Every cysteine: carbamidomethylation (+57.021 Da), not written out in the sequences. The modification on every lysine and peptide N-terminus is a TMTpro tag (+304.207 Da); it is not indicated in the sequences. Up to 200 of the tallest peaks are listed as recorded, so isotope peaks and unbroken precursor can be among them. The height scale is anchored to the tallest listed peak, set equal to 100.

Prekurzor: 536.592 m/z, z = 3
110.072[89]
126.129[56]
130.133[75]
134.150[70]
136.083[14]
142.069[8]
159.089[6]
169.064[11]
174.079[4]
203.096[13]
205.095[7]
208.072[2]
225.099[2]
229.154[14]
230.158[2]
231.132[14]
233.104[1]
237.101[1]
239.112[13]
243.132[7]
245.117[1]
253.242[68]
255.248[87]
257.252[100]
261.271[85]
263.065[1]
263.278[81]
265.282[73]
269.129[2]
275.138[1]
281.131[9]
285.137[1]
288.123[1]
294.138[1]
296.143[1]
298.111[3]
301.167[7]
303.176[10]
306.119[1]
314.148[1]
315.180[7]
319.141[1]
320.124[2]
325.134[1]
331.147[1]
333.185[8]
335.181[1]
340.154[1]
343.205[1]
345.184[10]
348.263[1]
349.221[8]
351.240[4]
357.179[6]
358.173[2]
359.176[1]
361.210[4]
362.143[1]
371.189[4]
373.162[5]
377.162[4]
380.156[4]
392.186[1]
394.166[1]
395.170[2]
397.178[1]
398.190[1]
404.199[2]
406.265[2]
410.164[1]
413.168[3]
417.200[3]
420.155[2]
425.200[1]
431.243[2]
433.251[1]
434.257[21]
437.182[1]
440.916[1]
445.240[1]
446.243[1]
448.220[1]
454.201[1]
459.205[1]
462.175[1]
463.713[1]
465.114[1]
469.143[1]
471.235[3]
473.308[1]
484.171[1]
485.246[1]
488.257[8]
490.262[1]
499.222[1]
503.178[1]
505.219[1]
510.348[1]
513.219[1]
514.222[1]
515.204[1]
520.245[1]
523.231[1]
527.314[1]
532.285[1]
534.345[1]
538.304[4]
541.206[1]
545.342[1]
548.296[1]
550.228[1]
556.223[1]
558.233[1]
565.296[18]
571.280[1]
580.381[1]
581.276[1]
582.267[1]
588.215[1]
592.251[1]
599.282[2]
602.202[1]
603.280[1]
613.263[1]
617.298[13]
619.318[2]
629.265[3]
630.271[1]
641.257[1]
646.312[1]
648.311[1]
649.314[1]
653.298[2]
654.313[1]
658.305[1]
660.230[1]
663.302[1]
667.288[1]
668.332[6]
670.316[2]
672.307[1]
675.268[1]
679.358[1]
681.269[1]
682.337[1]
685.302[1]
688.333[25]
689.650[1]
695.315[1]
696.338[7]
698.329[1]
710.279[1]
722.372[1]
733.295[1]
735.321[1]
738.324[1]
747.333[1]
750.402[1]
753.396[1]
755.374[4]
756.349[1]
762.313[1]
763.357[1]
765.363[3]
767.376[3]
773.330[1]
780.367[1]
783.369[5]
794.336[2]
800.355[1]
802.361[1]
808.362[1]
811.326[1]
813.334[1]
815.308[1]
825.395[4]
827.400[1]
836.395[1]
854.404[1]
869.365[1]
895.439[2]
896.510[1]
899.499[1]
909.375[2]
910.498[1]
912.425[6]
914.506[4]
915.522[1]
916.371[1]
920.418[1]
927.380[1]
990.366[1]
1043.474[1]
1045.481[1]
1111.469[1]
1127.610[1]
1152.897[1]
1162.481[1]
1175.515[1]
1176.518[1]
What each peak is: 303.176 = y2; 488.257 = y4; 617.298 = y5; 688.333 = y6; 825.395 = y7; 912.425 = y8; 1043.474 = y9; 434.257 = b1; 565.296 = b2; 696.338 = b3; 783.369 = b4; 653.298 = b9^2; 471.235 = y4-NH3; 808.362 = y7-NH3; 404.199 = y7-H2O^2; 765.363 = b4-H2O; 406.265 = a1; 755.374 = a4; 314.148 = GQQ internal; 395.170 = HAEG internal; 110.072 = Imm-H; 126.129 = tag reporter; 130.133 = tag reporter; 134.150 = tag reporter
First choice: EMMSHAEGQQR (confidence 99%)
Molecular formula: C58[13C]7H107N19[15N]2O22S2; Calculated monoisotopic mass: 1606.7517 Da; Backbone bonds with an ion: 8 of 10; Measured neutral mass: 1606.754 Da

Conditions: The origin of the sample is Cricetulus griseus. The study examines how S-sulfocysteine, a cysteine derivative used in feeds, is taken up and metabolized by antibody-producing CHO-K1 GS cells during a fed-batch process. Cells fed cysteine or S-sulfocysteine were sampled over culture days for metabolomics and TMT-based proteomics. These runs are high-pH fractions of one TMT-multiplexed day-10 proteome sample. The peptides come from proteins digested with trypsin. Which instrument? timsTOF Pro.